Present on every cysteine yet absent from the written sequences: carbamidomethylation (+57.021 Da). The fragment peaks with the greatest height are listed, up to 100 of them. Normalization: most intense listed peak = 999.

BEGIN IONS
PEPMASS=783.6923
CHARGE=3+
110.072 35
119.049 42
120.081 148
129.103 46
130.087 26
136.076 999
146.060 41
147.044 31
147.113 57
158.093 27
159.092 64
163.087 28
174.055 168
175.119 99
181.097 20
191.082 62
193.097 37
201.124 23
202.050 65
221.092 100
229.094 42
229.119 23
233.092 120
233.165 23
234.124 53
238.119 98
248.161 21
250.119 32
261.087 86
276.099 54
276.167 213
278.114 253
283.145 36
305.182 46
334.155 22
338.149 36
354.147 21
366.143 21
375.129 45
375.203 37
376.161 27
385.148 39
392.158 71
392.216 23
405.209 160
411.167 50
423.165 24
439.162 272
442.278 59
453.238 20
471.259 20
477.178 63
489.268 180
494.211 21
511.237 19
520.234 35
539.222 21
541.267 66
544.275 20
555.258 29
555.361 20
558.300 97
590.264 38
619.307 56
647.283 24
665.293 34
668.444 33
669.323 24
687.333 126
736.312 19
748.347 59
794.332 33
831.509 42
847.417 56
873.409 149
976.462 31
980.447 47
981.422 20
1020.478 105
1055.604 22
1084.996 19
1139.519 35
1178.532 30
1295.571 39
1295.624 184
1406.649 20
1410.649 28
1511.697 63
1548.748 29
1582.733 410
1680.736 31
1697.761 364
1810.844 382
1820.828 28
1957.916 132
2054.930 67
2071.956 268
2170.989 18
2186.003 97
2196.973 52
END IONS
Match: YNNFLDATDRYEVEVDETR, high, 99%
Calculated monoisotopic mass: 2348.0557 Da | Intensity explained: 58% | Bond coverage: 18 of 18
Interpreted peaks: 120.081 -> F immonium, 136.076 -> Y immonium, 158.093 -> y1-NH3, 175.119 -> y1, 201.124 -> internal LD-CO, 229.094 -> internal NN, 229.119 -> internal LD, 250.119 -> a2, 261.087 -> b2-NH3, 276.167 -> y2, 278.114 -> b2, 375.129 -> b3-NH3, 375.203 -> internal NFL, 376.161 -> internal NNF, 392.158 -> b3, 405.209 -> y3, 520.234 -> y4, 539.222 -> b4, 619.307 -> y5, 748.347 -> y6, 847.417 -> y7, 976.462 -> y8, 1084.996 -> y18-NH3++, 1139.519 -> y9, 1295.624 -> y10, 1410.649 -> y11, 1511.697 -> y12, 1582.733 -> y13, 1680.736 -> y14-NH3, 1697.761 -> y14, 1810.844 -> y15, 1957.916 -> y16, 2054.930 -> y17-NH3, 2071.956 -> y17, 2186.003 -> y18

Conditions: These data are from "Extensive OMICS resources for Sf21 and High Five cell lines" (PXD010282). The study covers Spodoptera frugiperda and Trichoplusia ni. Sample conditions: strain: Sf21; material: cells; extract: tryptic peptides, high pH reversed-phase prefractionated; method: MaxQuant Andromeda peak list, HCD FTMS. The protease used was trypsin. Processing: isotope clusters collapsed and converted to charge 1; other peaks left as measured.